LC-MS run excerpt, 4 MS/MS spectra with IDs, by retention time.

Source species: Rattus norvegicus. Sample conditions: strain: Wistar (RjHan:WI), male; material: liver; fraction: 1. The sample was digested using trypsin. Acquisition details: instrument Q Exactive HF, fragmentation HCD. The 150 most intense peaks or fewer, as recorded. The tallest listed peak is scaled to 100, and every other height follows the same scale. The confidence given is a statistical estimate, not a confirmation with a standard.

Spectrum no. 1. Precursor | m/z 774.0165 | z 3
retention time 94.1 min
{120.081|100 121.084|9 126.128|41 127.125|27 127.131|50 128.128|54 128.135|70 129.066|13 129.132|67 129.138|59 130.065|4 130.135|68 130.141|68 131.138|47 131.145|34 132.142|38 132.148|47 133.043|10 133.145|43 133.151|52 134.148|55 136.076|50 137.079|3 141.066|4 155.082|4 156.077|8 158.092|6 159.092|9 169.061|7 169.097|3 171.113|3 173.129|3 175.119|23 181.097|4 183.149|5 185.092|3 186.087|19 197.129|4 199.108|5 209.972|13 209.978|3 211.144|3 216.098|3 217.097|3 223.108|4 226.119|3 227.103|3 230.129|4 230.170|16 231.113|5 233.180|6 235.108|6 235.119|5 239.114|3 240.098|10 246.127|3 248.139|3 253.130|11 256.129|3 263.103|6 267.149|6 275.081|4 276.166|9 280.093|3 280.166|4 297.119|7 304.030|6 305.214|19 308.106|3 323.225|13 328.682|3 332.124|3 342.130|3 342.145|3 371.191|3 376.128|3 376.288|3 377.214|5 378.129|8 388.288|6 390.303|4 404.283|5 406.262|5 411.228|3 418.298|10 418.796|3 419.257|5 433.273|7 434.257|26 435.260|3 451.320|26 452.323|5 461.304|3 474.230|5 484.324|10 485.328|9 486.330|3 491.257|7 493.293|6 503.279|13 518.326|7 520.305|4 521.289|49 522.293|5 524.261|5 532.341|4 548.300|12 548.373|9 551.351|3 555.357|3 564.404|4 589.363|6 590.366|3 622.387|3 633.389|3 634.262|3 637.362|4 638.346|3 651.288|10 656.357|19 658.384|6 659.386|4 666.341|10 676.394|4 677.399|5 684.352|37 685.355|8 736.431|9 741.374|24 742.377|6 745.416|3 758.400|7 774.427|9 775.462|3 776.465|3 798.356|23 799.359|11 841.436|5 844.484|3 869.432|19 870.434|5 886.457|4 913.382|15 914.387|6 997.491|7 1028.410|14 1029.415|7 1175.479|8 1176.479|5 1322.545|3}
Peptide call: (tmtpro)-ESYGQQFFDDFC(cam)NTTR isolated at M+1
How sure: almost certain, 99%
Peaks accounted for: 120.081 = F immonium, 128.135 = tag reporter, 130.135 = tag reporter, 130.141 = tag reporter, 129.132 = tag reporter, 129.138 = tag reporter, 134.148 = tag reporter, 128.128 = tag reporter, 133.151 = tag reporter, 136.076 = Y immonium, 127.131 = tag reporter, 521.289 = b2, 132.148 = tag reporter, 131.138 = tag reporter, 133.145 = tag reporter, 126.128 = tag reporter, 132.142 = tag reporter, 684.352 = b3, 131.145 = tag reporter, 127.125 = tag reporter, 434.257 = b1, 741.374 = b4, 175.119 = y1, 798.356 = y6, 656.357 = a3, 869.432 = b5, 186.087 = internal GQ, 305.214 = whole tag, 913.382 = y7, 1028.410 = y8, 503.279 = b2-H2O, 799.359 = y6 isotope, 666.341 = b3-H2O, 133.043 = C(cam) immonium, 651.288 = y5, 121.084 = F immonium isotope, 276.166 = y2, 1175.479 = y9, 685.355 = b3 isotope, 378.129 = internal FDD, 491.257 = y4, 997.491 = b6, 1029.415 = y8 isotope, 158.092 = y1-NH3, 914.387 = y7 isotope, 263.103 = internal FD, 235.108 = internal FD-CO, 493.293 = a2, 742.377 = b4 isotope, 406.262 = a1, 1176.479 = y9 isotope, 870.434 = b5 isotope, 474.230 = y4-NH3, 377.214 = y3, 841.436 = a5, 522.293 = b2 isotope, 275.081 = internal C(cam)N, 216.098 = internal NT, 435.260 = b1 isotope, 137.079 = Y immonium isotope, 308.106 = internal FC(cam), 1322.545 = y10, 634.262 = y5-NH3, 376.128 = internal C(cam)NT

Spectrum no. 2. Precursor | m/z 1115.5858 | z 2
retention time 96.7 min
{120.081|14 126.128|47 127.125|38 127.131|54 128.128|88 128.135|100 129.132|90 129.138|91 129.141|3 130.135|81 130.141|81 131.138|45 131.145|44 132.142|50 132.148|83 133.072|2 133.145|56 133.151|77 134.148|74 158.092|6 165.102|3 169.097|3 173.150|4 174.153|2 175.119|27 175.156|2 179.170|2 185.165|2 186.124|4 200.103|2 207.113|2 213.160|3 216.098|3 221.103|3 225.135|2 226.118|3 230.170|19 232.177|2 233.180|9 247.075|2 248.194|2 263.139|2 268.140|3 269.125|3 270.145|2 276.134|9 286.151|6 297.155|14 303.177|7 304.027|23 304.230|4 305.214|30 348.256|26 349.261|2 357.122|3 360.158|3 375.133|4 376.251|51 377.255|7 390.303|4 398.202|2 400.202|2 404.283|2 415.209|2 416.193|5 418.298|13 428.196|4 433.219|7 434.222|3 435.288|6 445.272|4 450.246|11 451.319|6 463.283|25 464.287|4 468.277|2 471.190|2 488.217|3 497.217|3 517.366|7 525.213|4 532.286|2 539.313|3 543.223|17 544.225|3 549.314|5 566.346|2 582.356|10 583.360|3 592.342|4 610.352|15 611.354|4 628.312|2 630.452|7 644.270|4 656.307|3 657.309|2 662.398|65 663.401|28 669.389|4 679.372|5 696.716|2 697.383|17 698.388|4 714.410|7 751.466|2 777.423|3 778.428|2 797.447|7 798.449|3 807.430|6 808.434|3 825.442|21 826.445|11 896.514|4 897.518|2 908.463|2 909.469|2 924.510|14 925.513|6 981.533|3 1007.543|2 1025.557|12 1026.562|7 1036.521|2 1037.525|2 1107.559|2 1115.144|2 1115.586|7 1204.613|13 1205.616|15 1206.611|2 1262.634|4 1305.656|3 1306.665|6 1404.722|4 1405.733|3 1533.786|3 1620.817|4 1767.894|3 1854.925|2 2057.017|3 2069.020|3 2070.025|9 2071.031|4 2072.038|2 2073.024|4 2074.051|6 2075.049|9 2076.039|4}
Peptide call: (tmtpro)-ASFSQVTPAQMDLVFQR isolated at M+1
How sure: almost certain, 99%
Peaks accounted for: 128.135 = tag reporter, 129.138 = tag reporter, 129.132 = tag reporter, 128.128 = tag reporter, 132.148 = tag reporter, 130.141 = tag reporter, 130.135 = tag reporter, 133.151 = tag reporter, 134.148 = tag reporter, 662.398 = y5, 133.145 = tag reporter, 127.131 = tag reporter, 376.251 = b1, 132.142 = tag reporter, 126.128 = tag reporter, 131.138 = tag reporter, 131.145 = tag reporter, 127.125 = tag reporter, 305.214 = whole tag, 663.401 = y5 isotope, 175.119 = y1, 348.256 = a1, 463.283 = b2, 825.442 = b5, 697.383 = b4, 543.223 = internal PAQMD, 1205.616 = y10 isotope, 610.352 = b3, 297.155 = internal PAQ, 924.510 = b6, 120.081 = F immonium, 1204.613 = y10, 1025.557 = b7, 450.246 = y3, 826.445 = b5 isotope, 582.356 = a3, 276.134 = internal FQ, 433.219 = y3-NH3, 303.177 = y2, 1026.562 = b7 isotope, 377.255 = b1 isotope, 797.447 = a5, 925.513 = b6 isotope, 1306.665 = y11 isotope, 286.151 = y2-NH3, 158.092 = y1-NH3, 807.430 = b5-H2O, 435.288 = a2, 679.372 = b4-H2O, 549.314 = y4, 611.354 = b3 isotope, 428.196 = internal PAQM, 669.389 = a4, 896.514 = a6, 1404.722 = y12, 445.272 = b2-H2O, 464.287 = b2 isotope, 698.388 = b4 isotope, 375.133 = internal QMD, 592.342 = b3-H2O, 1305.656 = y11, 544.225 = internal PAQMD isotope, 777.423 = y6, 656.307 = internal PAQMDL, 216.098 = internal SQ, 169.097 = internal PA, 1405.733 = y12 isotope, 213.160 = internal LV, 360.158 = internal MDL, 583.360 = a3 isotope, 798.449 = a5 isotope, 434.222 = y3-NH3 isotope, 808.434 = b5-H2O isotope, 488.217 = internal QMDL, 129.141 = tag reporter, 1036.521 = y8, 349.261 = a1 isotope, 908.463 = y7, 909.469 = y7 isotope, 1206.611 = y10 2nd isotope, 398.202 = internal TPAQ, 185.165 = internal LV-CO, 270.145 = internal TPA, 778.428 = y6 isotope, 1037.525 = y8 isotope, 200.103 = internal AQ, 532.286 = y4-NH3, 1007.543 = b7-H2O, 657.309 = internal PAQMDL isotope, 1107.559 = y9, 897.518 = a6 isotope, 247.075 = internal MD

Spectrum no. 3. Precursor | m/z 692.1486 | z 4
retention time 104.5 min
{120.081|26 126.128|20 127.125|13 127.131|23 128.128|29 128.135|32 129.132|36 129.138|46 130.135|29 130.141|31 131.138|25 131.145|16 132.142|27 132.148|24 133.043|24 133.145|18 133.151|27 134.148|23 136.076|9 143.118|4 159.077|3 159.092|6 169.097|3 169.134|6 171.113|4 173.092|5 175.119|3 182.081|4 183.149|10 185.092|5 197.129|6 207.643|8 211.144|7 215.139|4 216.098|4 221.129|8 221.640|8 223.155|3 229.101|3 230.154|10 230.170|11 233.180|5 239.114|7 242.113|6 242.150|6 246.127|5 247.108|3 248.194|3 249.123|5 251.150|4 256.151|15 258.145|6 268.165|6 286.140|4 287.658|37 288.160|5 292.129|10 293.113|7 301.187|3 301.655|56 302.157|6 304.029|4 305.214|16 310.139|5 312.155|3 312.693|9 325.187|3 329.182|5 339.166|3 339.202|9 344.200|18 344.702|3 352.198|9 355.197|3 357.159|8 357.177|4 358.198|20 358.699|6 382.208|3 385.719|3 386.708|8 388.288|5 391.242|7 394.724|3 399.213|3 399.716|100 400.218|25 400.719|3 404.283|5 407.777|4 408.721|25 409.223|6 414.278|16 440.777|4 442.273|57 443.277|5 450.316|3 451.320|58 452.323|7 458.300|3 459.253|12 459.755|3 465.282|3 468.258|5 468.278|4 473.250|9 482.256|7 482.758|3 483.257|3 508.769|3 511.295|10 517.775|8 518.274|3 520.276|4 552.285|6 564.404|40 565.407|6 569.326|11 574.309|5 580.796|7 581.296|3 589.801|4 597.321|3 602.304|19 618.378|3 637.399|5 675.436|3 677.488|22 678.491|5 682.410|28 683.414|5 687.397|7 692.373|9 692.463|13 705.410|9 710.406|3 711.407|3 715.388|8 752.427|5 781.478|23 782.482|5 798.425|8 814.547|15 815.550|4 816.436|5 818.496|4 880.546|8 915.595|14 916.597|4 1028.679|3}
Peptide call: (tmtpro)-HC(cam)LTFASGLAATTTITHLLK(tmtpro) isolated at M+1
How sure: almost certain, 99%
Peaks accounted for: 399.716 = b4-H2O^2+, 451.320 = y1, 442.273 = b1, 301.655 = b2^2+, 129.138 = tag reporter, 564.404 = y2, 129.132 = tag reporter, 128.135 = tag reporter, 130.141 = tag reporter, 130.135 = tag reporter, 128.128 = tag reporter, 133.151 = tag reporter, 132.142 = tag reporter, 120.081 = F immonium, 408.721 = b4^2+, 131.138 = tag reporter, 400.218 = b4-H2O^2+ isotope, 133.043 = C(cam) immonium, 132.148 = tag reporter, 127.131 = tag reporter, 134.148 = tag reporter, 677.488 = y3, 126.128 = tag reporter, 358.198 = b3^2+, 602.304 = b2, 133.145 = tag reporter, 131.145 = tag reporter, 414.278 = a1, 305.214 = whole tag, 814.547 = y4, 915.595 = y5, 127.125 = tag reporter, 473.250 = b5-H2O^2+, 352.198 = internal ITH, 221.640 = b1^2+, 715.388 = b3, 798.425 = b4-H2O, 221.129 = internal TF-CO, 517.775 = b6^2+, 482.256 = b5^2+, 239.114 = internal TH, 452.323 = y1 isotope, 687.397 = prec-H2O^4+, 580.796 = b8-H2O^2+, 242.150 = internal GLA, 302.157 = b2^2+ isotope, 565.407 = y2 isotope, 197.129 = internal LT-H2O, 258.145 = internal SGL, 552.285 = b7-H2O^2+, 358.699 = b3^2+ isotope, 409.223 = b4^2+ isotope, 249.123 = internal TF, 443.277 = b1 isotope, 678.491 = y3 isotope, 329.182 = internal ASGL, 816.436 = b4, 173.092 = internal AT, 574.309 = a2, 916.597 = y5 isotope, 215.139 = internal LT, 815.550 = y4 isotope, 143.118 = internal GL-CO, 171.113 = internal GL, 251.150 = internal HL, 589.801 = b8^2+, 216.098 = internal ASG, 407.777 = y4^2+, 1028.679 = y6, 483.257 = b5^2+ 2nd isotope, 400.719 = b4-H2O^2+ 2nd isotope, 518.274 = b6^2+ isotope, 508.769 = b6-H2O^2+, 159.077 = internal AS, 482.758 = b5^2+ isotope, 223.155 = internal HL-CO, 581.296 = b8-H2O^2+ isotope, 458.300 = y5^2+, 465.282 = internal ITHL

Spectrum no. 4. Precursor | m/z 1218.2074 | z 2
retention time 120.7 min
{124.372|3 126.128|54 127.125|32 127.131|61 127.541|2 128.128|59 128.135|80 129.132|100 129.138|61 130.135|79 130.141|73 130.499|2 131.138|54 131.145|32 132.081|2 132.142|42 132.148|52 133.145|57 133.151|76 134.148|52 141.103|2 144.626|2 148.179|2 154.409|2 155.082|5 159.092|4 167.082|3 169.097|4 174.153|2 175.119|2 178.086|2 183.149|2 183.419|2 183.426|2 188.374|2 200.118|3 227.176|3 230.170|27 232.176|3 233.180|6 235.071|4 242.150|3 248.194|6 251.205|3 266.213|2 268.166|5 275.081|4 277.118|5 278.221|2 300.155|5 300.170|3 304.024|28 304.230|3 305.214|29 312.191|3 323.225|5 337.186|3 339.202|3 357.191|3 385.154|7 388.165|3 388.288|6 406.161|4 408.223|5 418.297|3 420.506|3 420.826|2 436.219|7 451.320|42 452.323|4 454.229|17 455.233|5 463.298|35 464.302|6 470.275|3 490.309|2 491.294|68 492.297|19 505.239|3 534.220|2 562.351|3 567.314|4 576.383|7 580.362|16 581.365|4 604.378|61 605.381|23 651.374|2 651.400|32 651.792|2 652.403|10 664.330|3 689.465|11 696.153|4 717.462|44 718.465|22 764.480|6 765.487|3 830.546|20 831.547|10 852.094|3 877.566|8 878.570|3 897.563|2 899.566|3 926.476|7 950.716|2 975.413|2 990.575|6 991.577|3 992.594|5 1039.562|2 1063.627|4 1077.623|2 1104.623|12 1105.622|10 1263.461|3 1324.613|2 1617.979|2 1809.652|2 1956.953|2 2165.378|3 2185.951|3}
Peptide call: (tmtpro)-WLLLC(cam)NPGLADLIAEK(tmtpro) isolated at M+1
How sure: almost certain, 99%
Peaks accounted for: 129.132 = tag reporter, 128.135 = tag reporter, 130.135 = tag reporter, 133.151 = tag reporter, 130.141 = tag reporter, 491.294 = b1, 129.138 = tag reporter, 604.378 = b2, 127.131 = tag reporter, 128.128 = tag reporter, 133.145 = tag reporter, 126.128 = tag reporter, 131.138 = tag reporter, 134.148 = tag reporter, 132.148 = tag reporter, 717.462 = b3, 132.142 = tag reporter, 451.320 = y1, 463.298 = a1, 127.125 = tag reporter, 131.145 = tag reporter, 651.400 = y3, 305.214 = whole tag, 605.381 = b2 isotope, 718.465 = b3 isotope, 830.546 = b4, 492.297 = b1 isotope, 454.229 = internal PGLAD, 580.362 = y2, 1104.623 = b6, 689.465 = a3, 652.403 = y3 isotope, 831.547 = b4 isotope, 1105.622 = b6 isotope, 877.566 = y5, 576.383 = a2, 464.302 = a1 isotope, 990.575 = b5, 764.480 = y4, 455.233 = internal PGLAD isotope, 155.082 = internal PG, 268.166 = internal PGL, 992.594 = y6, 300.155 = internal LAD, 159.092 = W immonium, 1063.627 = y7, 275.081 = internal C(cam)N, 452.323 = y1 isotope, 581.365 = y2 isotope, 567.314 = internal PGLADL, 562.351 = y2-H2O, 765.487 = y4 isotope, 227.176 = internal LL, 388.165 = internal LC(cam)N, 339.202 = internal PGLA, 878.570 = y5 isotope, 242.150 = internal GLA, 991.577 = b5 isotope